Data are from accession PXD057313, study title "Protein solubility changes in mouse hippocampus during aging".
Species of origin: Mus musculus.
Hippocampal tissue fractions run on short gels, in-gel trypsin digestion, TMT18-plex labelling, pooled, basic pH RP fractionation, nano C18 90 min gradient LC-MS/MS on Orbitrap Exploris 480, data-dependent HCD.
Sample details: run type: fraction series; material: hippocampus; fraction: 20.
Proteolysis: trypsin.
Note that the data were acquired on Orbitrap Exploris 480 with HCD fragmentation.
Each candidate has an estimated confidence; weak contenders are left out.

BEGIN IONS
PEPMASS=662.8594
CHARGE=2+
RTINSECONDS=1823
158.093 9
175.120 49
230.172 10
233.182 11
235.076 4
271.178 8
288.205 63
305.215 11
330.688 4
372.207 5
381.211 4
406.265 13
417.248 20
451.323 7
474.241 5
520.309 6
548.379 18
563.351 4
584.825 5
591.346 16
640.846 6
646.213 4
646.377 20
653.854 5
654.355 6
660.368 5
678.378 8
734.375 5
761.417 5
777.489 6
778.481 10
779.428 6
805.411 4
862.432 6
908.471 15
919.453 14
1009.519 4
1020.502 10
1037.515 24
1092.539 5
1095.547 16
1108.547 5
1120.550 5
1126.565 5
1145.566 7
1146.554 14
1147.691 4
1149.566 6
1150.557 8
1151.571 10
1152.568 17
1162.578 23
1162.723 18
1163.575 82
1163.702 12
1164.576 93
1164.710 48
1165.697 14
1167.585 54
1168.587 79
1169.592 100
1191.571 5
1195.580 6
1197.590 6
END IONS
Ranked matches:
* (tmtpro)-TGGASTEELR 99%
Elemental formula: C48[13C]7H94N14[15N]2O21
Error: +6.6 ppm
Cleavages seen: 9 of 9
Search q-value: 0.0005
From protein: VPS10 domain-containing receptor SorCS3 (Sorcs3, Q8VI51)
Observed mass: 1323.704 Da
Stretches of unproven order: none
Fragment annotation: y2 at 288.205; y1 at 175.120; b8 at 1037.515; y3 at 417.248; b4 at 591.346; b7 at 908.471; y9 at 919.453; b1 at 406.265; intact tag at 305.215; y1-17 at 158.093; b5 at 678.378; y2-17 at 271.178; b3 at 520.309; y8 at 862.432; b6 at 779.428; precursor-18^2 13C at 654.355; b6-18 at 761.417; b5-18 at 660.368; y6 at 734.375; precursor-18^2 at 653.854; y7 at 805.411; a8 at 1009.519; a4 at 563.351